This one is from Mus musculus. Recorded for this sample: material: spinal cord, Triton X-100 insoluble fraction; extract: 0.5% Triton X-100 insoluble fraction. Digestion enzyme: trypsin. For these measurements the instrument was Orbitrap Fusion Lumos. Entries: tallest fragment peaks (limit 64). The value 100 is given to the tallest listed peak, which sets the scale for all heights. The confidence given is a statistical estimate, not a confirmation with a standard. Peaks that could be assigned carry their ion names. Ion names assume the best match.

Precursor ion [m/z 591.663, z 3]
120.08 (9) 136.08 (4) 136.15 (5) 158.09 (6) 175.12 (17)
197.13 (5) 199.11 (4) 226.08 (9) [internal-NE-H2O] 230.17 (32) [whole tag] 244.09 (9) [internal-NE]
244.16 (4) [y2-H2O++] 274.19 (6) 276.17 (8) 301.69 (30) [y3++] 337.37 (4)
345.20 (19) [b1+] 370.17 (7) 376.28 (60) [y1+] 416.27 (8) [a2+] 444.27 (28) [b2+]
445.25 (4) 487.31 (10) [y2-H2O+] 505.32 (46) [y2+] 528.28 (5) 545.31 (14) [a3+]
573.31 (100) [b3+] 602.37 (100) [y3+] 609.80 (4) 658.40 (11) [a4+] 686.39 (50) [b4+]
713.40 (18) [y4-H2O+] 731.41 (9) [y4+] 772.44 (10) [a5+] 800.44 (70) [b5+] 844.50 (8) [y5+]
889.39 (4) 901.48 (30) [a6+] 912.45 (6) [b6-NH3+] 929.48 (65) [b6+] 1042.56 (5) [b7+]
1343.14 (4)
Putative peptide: [+229.1629]-DVELNELEPEK[+229.1629] (confident)
Modified residues: a TMT 6/10/11-plex tag on the N-terminus and a TMT 6/10/11-plex tag on K11 | Molecular formula: C72[13C]8H131N15[15N]2O27 | Calculated mass: 1771.9609 Da | Backbone bonds with an ion: 10 of 10 | Protein: Amino acid transporter heavy chain SLC3A2 (Slc3a2, P10852) | Neutral mass: 1771.967 Da